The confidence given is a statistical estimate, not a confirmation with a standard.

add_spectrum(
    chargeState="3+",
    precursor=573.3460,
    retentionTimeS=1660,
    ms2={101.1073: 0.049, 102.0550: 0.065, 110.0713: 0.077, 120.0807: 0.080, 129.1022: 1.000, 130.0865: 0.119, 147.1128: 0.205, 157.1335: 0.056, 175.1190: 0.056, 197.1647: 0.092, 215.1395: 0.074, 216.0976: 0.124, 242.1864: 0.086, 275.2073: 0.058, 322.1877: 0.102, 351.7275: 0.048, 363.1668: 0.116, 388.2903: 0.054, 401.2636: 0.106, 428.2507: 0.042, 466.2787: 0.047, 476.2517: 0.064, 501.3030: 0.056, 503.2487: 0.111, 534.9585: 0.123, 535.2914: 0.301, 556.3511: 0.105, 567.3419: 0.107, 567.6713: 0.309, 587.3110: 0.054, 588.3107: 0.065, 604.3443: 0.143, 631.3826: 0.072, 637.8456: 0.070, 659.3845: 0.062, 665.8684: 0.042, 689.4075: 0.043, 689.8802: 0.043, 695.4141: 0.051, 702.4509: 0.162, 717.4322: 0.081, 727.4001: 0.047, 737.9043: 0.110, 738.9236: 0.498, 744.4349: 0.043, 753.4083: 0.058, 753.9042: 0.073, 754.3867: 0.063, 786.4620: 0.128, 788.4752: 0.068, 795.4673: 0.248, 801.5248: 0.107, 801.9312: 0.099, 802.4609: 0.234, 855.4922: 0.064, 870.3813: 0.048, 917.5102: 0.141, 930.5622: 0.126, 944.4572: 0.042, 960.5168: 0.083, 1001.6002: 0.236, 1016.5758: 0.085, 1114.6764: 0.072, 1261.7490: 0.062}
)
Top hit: KISQFIAEVKGELKK (99%)
Modifications: none | Molecular formula: C79H136N20O22 | Calculated monoisotopic mass: 1717.0138 Da | Matched intensity: 69% | Backbone bonds with an ion: 12 of 14 | Source protein: Preprotein translocase, SecE subunit (Amuc_1047, B2UQY8) | Residues: 4-18 | Species: Akkermansia muciniphila | Measured neutral mass: 1717.016 Da | Stretches of unproven order: K10-E12
Fragment matches:
ion	m/z
a1	101.11
immonium E	102.06
immonium F	120.08
y1-H2O	129.10
y1-NH3	130.09
y1	147.11
int. SQ	216.10
b2	242.19
y2	275.21
y6++	351.73
int. SQF	363.17
y3	388.29
y7++	401.26
int. AEVK	428.25
int. ISQF	476.25
y9++	501.30
y5-H2O	556.35
precursor-H2O+++	567.34
precursor-NH3+++	567.67
b5-NH3	587.31
b5	604.34
y11++	631.38
b12++	665.87
y12++	695.41
y6	702.45
b6	717.43
y13++	738.92
b14++	786.46
b7	788.48
y14++	795.47
y7	801.52
b8	917.51
y8	930.56
y9	1001.60
b9	1016.58
y10	1114.68
y11	1261.75

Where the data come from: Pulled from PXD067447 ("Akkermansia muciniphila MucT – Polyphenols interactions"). Sample origin: Akkermansia muciniphila ATCC BAA-835. Conditions of this sample: strain: MucT (ATCC BAA-835); material: cells; medium: basal medium; treatment: vehicle control; time: 12 h. Digestion protease: trypsin. The peptide ions were fragmented by HCD; the mass spectrometer was Orbitrap Exploris 480.